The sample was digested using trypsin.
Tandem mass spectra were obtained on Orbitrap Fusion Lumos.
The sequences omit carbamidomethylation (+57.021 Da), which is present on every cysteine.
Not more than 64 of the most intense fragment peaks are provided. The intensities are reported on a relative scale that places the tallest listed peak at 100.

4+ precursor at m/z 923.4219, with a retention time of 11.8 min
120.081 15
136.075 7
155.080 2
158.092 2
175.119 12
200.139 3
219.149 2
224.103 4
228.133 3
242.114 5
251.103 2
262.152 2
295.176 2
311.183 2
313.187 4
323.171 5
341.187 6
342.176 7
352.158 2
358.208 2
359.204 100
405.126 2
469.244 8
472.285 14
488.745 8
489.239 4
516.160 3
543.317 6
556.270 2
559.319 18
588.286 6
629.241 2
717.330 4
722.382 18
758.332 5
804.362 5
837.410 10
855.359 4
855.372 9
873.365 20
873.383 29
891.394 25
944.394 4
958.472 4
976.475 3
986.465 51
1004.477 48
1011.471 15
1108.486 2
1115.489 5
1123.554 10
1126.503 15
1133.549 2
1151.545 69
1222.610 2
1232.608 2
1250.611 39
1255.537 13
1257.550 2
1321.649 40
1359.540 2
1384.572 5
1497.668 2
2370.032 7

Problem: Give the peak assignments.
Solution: y3+ = 359.204, b10+ = 1151.545, b9-H2O+ = 986.465, b9+ = 1004.477, b12+ = 1321.649, b11+ = 1250.611, b8-H2O+ = 873.383, b8+ = 891.394, y6+ = 722.382, y5+ = 559.319, y10+ = 1126.503, imm F = 120.081, y9+ = 1011.471, y4+ = 472.285, y11+ = 1255.537, y1+ = 175.119, y7+ = 837.410, a10+ = 1123.554, y3-NH3+ = 342.176, y22+ = 2370.032, imm Y = 136.075, b5+ = 588.286, b7+ = 804.362, y12+ = 1384.572, PGS internal = 242.114, y15-H2O++ = 855.359, PGS-H2O internal = 224.103, b6+ = 717.330, y4-NH3++ = 228.133, y20++ = 1108.486, y2+ = 262.152, SSDD internal = 405.126, PGSVQS internal = 556.270, b11-H2O+ = 1232.608, YS internal = 251.103, y1-NH3+ = 158.092, b3+ = 352.158, PG internal = 155.080, y13+ = 1497.668

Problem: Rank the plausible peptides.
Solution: {"HVDHVESSLFVAPGSVQSSDDLEEDSSDYSIPSR": 0.99}

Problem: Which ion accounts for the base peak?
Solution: At m/z 359.204 the ion is y3+, which denotes the last 3 residues (PSR), charge 1+.

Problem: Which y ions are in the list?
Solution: y1, y2, y3, y4, y5, y6, y7, y9, y10, y11, y12, y13, y20 and y22.